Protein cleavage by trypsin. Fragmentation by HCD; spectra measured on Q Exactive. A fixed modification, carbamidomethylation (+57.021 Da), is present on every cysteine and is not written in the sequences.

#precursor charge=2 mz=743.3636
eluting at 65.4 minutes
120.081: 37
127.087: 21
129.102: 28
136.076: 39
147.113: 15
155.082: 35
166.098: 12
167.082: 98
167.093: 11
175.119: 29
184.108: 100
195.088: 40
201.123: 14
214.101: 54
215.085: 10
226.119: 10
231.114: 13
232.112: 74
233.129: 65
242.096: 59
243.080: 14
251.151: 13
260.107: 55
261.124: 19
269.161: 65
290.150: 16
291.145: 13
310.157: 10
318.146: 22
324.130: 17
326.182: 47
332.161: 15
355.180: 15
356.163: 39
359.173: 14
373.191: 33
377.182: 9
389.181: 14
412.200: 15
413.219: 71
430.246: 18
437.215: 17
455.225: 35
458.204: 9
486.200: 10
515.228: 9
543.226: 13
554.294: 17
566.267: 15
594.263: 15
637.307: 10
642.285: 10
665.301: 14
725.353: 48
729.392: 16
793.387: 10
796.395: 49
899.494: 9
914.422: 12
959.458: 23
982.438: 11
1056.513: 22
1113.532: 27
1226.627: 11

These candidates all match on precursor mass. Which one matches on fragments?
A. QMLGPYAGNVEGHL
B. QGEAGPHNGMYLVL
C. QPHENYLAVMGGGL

The answer is A. The b and y ion matches total 12 for A, 0 for B and 1 for C.

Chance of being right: 0.99
Peaks accounted for: 269.161 y(2), 326.182 y(3), 455.225 y(4), 554.294 y(5), 725.353 y(7), 796.395 y(8), 959.458 y(9), 1056.513 y(10), 1113.532 y(11), 1226.627 y(12), 260.107 b(2), 373.191 b(3), 251.151 y(2)-H2O, 437.215 y(4)-H2O, 242.096 b(2)-H2O, 243.080 b(2)-NH3, 355.180 b(3)-H2O, 356.163 b(3)-NH3, 412.200 b(4)-H2O, 914.422 b(9)-H2O, 232.112 a(2), 127.087 int(GP-CO), 155.082 int(GP), 167.093 int(GH-CO), 195.088 int(GH), 233.129 int(PY-CO), 261.124 int(PY), 318.146 int(GPY), 324.130 int(EGH), 332.161 int(PYA), 389.181 int(GPYA), 136.076 imm. Y